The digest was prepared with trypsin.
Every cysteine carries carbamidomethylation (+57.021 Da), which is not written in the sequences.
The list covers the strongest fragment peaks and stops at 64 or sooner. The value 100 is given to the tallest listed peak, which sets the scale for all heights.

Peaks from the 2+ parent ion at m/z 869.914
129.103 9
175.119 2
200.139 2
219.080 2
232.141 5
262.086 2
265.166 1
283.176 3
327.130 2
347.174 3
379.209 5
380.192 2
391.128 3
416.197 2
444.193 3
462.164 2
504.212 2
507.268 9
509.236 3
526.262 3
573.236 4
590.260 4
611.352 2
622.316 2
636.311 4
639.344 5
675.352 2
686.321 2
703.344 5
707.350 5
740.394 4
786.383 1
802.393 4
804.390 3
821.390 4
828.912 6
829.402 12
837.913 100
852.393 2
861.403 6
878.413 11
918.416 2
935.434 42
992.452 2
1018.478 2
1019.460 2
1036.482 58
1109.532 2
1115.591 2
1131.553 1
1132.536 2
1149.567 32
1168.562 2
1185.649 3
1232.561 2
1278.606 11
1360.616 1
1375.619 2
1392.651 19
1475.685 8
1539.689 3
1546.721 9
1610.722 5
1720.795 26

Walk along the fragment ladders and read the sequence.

For precursor m/z 869.914 and charge 2+: neutral mass 1737.813 Da.

y series, read from the C-terminus, starting from water plus a proton (19.018):
y1 175.119: +156.101 = R
y2 232.141: +57.022 = G
y3 379.209: +147.068 = F
y4 507.268: +128.059 = Q
y5 636.311: +129.043 = E
y6 707.350: +71.039 = A
y7 821.390: +114.040 = N
y8 878.413: +57.023 = G
y9 935.434: +57.021 = G
y10 1036.482: +101.048 = T
y11 1149.567: +113.085 = L/I
y12 1278.606: +129.039 = E
y13 1392.651: +114.045 = N
y14 1539.689: +147.038 = M(+15.99)
y15 1610.722: +71.033 = A
What is left from the last y ion to MH+: 128.10 = K

The b ladder begins at 1.007 (a proton) and is read from the N-terminus:
b2 200.139: +199.132 = a gap, perhaps A + K
b3 347.174: +147.035 = M(+15.99)
b5 590.260: +243.086 = a gap, perhaps D + Q, or E + N, or G + W
b6 703.344: +113.084 = L/I
b7 804.390: +101.046 = T
b(n) 1232.561: +428.171 = a gap of unknown composition
b(n) 1360.616: +128.055 = Q
From the last b ion up to MH+ less water: 360.19 = a gap of unknown composition

Match = KAM[Oxidation]NELTGGNAEQFGR, mass (calc.) = 1737.810 Da. The ladders do not distinguish L from I.

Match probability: 99%
Peak annotations: 175.12 (y1), 232.14 (y2), 379.21 (y3), 507.27 (y4), 636.31 (y5), 707.35 (y6), 821.39 (y7), 878.41 (y8), 935.43 (y9), 1036.48 (y10), 1149.57 (y11), 1278.61 (y12), 1392.65 (y13), 1539.69 (y14), 1610.72 (y15), 200.14 (b2), 347.17 (b3), 590.26 (b5), 703.34 (b6), 804.39 (b7), 1232.56 (b12), 1360.62 (b13), 1018.48 (y10-H2O), 1019.46 (y10-NH3), 1131.55 (y11-H2O), 1132.54 (y11-NH3), 1375.62 (y13-NH3), 1475.69 (y14-CH4SO), 1546.72 (y15-CH4SO), 283.18 (b3-CH4SO), 444.19 (b4-NH3), 526.26 (b5-CH4SO), 573.24 (b5-NH3), 639.34 (b6-CH4SO), 686.32 (b6-NH3), 740.39 (b7-CH4SO), 786.38 (b7-H2O), 1168.56 (b12-CH4SO), 675.35 (a6), 837.91 (precursor-CH4SO++), 219.08 (int(AM[Oxidation])), 262.09 (int(M[Oxidation]N)), 391.13 (int(M[Oxidation]NE)), 462.16 (int(AM[Oxidation]NE)), 504.21 (int(M[Oxidation]NEL))